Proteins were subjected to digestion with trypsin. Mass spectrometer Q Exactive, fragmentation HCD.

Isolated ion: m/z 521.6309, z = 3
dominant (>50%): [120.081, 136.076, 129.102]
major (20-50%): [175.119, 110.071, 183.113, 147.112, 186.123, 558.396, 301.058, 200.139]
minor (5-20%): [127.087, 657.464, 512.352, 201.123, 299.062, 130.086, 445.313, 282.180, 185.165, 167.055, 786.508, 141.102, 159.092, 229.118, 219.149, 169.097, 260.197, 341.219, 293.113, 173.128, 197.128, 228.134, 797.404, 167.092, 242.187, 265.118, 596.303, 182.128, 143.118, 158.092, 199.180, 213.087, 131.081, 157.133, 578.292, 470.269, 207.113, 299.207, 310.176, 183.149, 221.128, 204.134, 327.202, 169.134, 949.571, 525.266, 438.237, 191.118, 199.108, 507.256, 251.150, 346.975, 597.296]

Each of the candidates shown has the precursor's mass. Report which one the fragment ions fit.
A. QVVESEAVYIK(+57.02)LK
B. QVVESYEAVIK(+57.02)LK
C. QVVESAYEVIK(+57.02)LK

QVVESAYEVIK(+57.02)LK, candidate C. Matched b and y ion counts: 6 for A, 7 for B and 9 for C.

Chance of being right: 0.90
Fragment annotation:
129.102  y1-H2O
130.086  y1-NH3
136.076  imm(Y)
147.112  y1
200.139  a2
228.134  b2
242.187  y2-H2O
260.197  y2
299.207  a3
310.176  b3-NH3
327.202  b3
438.237  b4-H2O
445.313  y3
525.266  b5-H2O
558.396  y4
596.303  b6-H2O
657.464  y5
786.508  y6
949.571  y7